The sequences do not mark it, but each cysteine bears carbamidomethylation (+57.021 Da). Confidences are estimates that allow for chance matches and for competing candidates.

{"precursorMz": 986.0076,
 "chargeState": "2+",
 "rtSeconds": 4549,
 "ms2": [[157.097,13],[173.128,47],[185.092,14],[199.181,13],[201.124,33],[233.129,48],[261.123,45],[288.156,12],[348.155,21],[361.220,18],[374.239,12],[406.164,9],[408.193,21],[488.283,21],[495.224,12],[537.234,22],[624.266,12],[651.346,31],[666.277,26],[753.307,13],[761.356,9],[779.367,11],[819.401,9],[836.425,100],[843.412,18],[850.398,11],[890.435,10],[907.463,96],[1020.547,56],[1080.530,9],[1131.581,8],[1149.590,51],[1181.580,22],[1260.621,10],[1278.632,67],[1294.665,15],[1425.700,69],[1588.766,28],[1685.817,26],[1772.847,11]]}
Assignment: LLADTYLTDVVQYN(deam)SVR
Confidence: 0.65
Next best: none
Precursor neutral mass: 1970.001 Da
Peak assignments: 199.181 (a2), 361.220 (y3), 1080.530 (y9), 1181.580 (y10), 1294.665 (y11)

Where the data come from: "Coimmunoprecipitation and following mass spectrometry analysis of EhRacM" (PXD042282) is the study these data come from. Biological source: Entamoeba histolytica HM-1:IMSS. Sample conditions: strain: HM-1:IMSS; material: trophozoites; genotype: HA-EhRacM overexpression; treatment: DSP crosslinking; medium: BIS medium; extract: anti-HA co-immunoprecipitation eluate. Digestion protease: trypsin. Spectra were acquired on Orbitrap Fusion Lumos.